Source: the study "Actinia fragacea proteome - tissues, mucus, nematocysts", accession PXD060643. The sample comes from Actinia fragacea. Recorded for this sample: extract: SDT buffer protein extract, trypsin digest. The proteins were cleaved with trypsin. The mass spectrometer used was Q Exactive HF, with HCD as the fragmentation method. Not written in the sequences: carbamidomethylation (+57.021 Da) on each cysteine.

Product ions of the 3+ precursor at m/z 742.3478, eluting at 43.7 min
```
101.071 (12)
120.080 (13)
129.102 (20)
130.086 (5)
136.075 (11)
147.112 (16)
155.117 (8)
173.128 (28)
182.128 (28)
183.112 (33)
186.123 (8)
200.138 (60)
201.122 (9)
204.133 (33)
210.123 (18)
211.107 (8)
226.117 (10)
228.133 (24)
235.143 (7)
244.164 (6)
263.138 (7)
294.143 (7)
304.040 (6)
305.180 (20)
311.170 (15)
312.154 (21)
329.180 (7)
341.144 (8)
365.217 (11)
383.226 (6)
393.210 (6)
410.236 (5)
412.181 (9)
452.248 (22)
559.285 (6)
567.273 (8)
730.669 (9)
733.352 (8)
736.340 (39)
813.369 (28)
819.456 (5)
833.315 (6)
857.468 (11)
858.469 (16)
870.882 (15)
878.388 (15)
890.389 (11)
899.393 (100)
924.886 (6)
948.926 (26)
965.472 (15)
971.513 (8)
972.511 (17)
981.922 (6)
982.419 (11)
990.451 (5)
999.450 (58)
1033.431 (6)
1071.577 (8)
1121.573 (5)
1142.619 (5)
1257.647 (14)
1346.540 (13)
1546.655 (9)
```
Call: QVTVGDCNTERPGMIDFTGK (prob. 0.99)
Calculated mass: 2224.0253 Da; Precursor mass error: -1.7 ppm; Matched intensity: 71%; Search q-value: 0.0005; From protein: Acyl-CoA-binding protein-like (LOC116298362, A0A6P8I5E6); Location: 33-52; Order not shown by the fragments: Q1-V2, N8-E10, P12-I15
Matched peaks:
```
101.071 (12) a1
120.080 (13) imm. F
129.102 (20) y1-H2O
130.086 (5) y1-NH3
136.075 (11) unknown
147.112 (16) y1
155.117 (8) unknown
173.128 (28) internal-VT-CO
182.128 (28) unknown
183.112 (33) internal-VT-H2O
186.123 (8) y2-H2O
200.138 (60) a2
201.122 (9) internal-VT
204.133 (33) y2
210.123 (18) b2-H2O
211.107 (8) b2-NH3
226.117 (10) unknown
228.133 (24) b2
235.143 (7) unknown
244.164 (6) unknown
263.138 (7) unknown
294.143 (7) unknown
304.040 (6) unknown
305.180 (20) y3
311.170 (15) b3-H2O
312.154 (21) b3-NH3
329.180 (7) b3
341.144 (8) unknown
365.217 (11) unknown
383.226 (6) unknown
393.210 (6) unknown
410.236 (5) b4-H2O
412.181 (9) unknown
452.248 (22) y4
559.285 (6) unknown
567.273 (8) y5
730.669 (9) unknown
733.352 (8) y13++
736.340 (39) prec-H2O+++
813.369 (28) y14++
819.456 (5) unknown
833.315 (6) unknown
857.468 (11) unknown
858.469 (16) unknown
870.882 (15) y15++
878.388 (15) b16-H2O++
890.389 (11) y16-H2O++
899.393 (100) y16++
924.886 (6) unknown
948.926 (26) y17++
965.472 (15) y9
971.513 (8) unknown
972.511 (17) unknown
981.922 (6) unknown
982.419 (11) unknown
990.451 (5) y18-H2O++
999.450 (58) y18++
1033.431 (6) unknown
1071.577 (8) unknown
1121.573 (5) y10
1142.619 (5) unknown
1257.647 (14) unknown
1346.540 (13) unknown
1546.655 (9) unknown
```